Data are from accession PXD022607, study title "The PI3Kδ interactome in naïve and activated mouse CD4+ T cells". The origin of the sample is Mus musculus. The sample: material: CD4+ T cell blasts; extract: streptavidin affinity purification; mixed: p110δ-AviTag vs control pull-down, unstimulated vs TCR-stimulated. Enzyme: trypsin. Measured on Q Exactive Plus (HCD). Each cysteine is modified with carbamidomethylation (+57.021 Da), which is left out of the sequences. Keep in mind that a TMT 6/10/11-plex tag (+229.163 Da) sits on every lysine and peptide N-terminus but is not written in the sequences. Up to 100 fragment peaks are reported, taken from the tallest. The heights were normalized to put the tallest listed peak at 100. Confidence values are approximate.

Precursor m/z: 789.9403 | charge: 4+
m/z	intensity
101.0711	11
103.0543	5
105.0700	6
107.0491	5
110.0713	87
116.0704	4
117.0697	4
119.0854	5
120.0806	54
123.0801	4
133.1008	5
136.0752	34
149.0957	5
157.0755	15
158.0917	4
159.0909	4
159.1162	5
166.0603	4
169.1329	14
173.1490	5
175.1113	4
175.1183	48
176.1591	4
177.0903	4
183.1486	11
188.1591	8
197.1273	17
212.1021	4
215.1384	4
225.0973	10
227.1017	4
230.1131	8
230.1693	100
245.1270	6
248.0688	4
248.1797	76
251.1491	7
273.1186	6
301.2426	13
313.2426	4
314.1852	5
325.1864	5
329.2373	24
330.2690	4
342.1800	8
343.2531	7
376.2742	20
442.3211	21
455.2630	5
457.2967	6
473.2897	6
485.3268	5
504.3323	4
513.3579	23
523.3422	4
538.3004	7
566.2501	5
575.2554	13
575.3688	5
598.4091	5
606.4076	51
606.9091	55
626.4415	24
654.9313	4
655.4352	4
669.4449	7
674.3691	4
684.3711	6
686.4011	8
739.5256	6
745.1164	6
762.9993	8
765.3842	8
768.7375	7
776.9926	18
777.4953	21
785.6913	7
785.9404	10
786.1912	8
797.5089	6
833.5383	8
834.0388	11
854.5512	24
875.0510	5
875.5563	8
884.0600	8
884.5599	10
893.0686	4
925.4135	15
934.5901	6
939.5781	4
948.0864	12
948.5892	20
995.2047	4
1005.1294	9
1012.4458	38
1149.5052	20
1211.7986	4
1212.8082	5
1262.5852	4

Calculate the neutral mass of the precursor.
Mass (neutral) 3155.732 Da, computed as (m/z − 1.00728) × 4.

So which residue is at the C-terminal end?
Arginine, R.

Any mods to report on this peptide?
Negative.

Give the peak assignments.
230.1693 whole tag
110.0713 imm. H
606.9091 b7^2 13C
120.0806 imm. F
606.4076 b7^2
175.1183 y1
1012.4458 y8
854.5512 b6
626.4415 b4
329.2373 b1
513.3579 b3
777.4953 b10^2 13C
442.3211 b2
1149.5052 y9
948.5892 b13^2 13C
776.9926 b10^2
197.1273 internal LT-H2O
925.4135 y7
301.2426 a1
575.2554 y9^2
948.0864 b13^2
101.0711 imm. Q
834.0388 b11^2 13C
785.9404 precursor-NH3^4 13C
884.5599 b12^2 13C
225.0973 internal HS
342.1800 internal PPF
833.5383 b11^2
786.1912 precursor-NH3^4 13C2
875.5563 b12-H2O^2 13C
230.1131 internal TQ
765.3842 y6
884.0600 b12^2
785.6913 precursor-NH3^4
251.1491 internal LH
273.1186 y2-NH3
473.2897 internal DK
245.1270 internal PF
684.3711 internal PPFLTQ
739.5256 b5
455.2630 internal PPFL
566.2501 y9-H2O^2
875.0510 b12-H2O^2
1212.8082 b7 13C
248.0688 internal SC
158.0917 y1-NH3
1262.5852 y10
212.1021 internal TQ-H2O
215.1384 internal LT
655.4352 b8^2 13C
939.5781 b13-NH3^2
1211.7986 b7
654.9313 b8^2

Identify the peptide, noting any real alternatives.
{"VLALLDKPPFLTQLHSCFQTVDR": 0.99}

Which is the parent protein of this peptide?
Protein kinase C alpha type (Prkca, P20444), residues 390 to 412.

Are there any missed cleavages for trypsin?
None present.

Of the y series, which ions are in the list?
y1, y6, y7, y8, y9 and y10.